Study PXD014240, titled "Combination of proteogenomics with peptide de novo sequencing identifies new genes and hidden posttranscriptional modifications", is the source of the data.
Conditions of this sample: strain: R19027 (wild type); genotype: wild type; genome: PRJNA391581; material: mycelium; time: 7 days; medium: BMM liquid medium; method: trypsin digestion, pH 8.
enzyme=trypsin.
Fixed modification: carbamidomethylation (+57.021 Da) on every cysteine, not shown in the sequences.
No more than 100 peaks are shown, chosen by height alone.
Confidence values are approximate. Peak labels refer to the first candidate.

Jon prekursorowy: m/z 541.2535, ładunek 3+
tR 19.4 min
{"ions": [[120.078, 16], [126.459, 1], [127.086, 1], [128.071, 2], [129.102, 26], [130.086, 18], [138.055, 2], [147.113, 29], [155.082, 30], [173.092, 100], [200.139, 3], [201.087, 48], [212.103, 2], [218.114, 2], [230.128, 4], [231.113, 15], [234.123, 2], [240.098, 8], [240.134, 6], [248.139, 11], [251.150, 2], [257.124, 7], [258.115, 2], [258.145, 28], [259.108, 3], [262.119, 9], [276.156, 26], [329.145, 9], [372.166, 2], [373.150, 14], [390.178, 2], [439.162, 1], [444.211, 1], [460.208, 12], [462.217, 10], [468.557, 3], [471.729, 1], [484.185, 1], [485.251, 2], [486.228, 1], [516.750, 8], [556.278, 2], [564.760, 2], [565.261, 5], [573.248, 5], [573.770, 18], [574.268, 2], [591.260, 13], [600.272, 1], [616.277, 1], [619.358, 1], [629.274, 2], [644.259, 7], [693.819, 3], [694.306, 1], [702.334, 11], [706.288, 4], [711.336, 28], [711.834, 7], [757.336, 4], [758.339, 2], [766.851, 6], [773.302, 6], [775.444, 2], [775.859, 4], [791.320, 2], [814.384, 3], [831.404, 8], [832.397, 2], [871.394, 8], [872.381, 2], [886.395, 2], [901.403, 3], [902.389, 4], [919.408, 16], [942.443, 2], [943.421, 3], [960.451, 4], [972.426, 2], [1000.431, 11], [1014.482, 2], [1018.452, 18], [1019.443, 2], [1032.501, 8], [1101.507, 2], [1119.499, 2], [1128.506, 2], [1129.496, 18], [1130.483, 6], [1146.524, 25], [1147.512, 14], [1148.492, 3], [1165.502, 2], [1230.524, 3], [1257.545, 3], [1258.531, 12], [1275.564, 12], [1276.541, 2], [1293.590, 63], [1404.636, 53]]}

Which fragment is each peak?
m/z 147.113: y1 +K
m/z 276.156: y2 +E
m/z 462.217: y4 +GE
m/z 591.260: y5 +E
m/z 706.288: y6 +D
m/z 919.408: y8 +GR
m/z 460.208: y8(2+)
m/z 1032.501: y9 +L
m/z 516.750: y9(2+)
m/z 1146.524: y10 +N
m/z 573.770: y10(2+)
m/z 1293.590: y11 +F
m/z 711.336: y12(2+) +Q
m/z 775.859: y13(2+) +E
m/z 201.087: b2 +AE
m/z 329.145: b3 +Q
m/z 129.102: y1-H2O
m/z 130.086: y1-NH3
m/z 258.145: y2-H2O
m/z 444.211: y4-H2O
m/z 573.248: y5-H2O
m/z 901.403: y8-H2O
m/z 902.389: y8-NH3
m/z 1129.496: y10-NH3
m/z 564.760: y10-H2O(2+)
m/z 565.261: y10-NH3(2+)
m/z 1404.636: y12-NH3
m/z 702.334: y12-H2O(2+)
m/z 766.851: y13-H2O(2+)
m/z 600.272: b11-H2O(2+)
m/z 173.092: a2
m/z 234.123: FN-CO internal
m/z 262.119: FN internal
m/z 390.178: QFN internal
m/z 120.078: imm(F)
m/z 574.268: y10(2+) 13C
m/z 711.834: y12(2+) 13C

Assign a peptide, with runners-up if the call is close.
AEQFNLGRDEGEEK
Reliability: very high

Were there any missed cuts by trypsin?
The number of missed sites is 1: after R8.